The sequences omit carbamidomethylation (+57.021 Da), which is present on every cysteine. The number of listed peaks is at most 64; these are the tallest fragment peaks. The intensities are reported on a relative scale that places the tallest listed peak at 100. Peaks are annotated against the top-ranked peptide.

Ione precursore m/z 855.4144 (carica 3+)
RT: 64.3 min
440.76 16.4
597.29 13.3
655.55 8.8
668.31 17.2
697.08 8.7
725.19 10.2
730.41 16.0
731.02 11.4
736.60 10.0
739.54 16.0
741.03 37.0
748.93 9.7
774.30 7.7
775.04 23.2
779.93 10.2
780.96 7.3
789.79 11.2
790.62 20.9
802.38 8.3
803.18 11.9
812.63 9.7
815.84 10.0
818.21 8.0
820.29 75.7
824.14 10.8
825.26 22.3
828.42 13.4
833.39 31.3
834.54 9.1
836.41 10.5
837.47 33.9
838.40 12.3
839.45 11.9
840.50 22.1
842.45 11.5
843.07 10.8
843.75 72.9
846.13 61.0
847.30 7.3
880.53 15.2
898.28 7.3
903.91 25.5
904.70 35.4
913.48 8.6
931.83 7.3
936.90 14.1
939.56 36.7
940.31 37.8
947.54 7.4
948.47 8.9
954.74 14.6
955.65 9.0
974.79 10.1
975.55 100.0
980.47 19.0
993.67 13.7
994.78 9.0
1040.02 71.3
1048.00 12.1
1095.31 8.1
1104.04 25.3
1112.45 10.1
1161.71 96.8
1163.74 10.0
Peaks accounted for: b_5-H2O 597.29, b_6-H2O 668.31, y_19^3+ 736.60, y_12^2+ 741.03, y_13^2+ 790.62, y_21^3+ 812.63, b_15^2+ 843.07, y_7 880.53, y_15^2+ 904.70, y_16^2+ 940.31, y_17^2+ 975.55, y_18^2+ 1040.02, y_19^2+ 1104.04, y_20^2+ 1161.71
First choice: EIDQEAAVEVSQ[Deamidated]LRDPQHDLDR, probability 80%; EIDQEAAVEVSQLR[Deamidated]DPQHDLDR, probability 10%; something unlisted, probability 10%
Localization is not certain.
Organism: Mus musculus

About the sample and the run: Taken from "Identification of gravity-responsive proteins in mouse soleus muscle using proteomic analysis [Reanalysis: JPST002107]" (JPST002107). Species: Mus musculus. Proteolytic enzyme: trypsin. Peptides were fragmented with CID and the spectra were recorded on LTQ Orbitrap Elite. Low-resolution MS/MS; allow 0.5 m/z on fragment masses.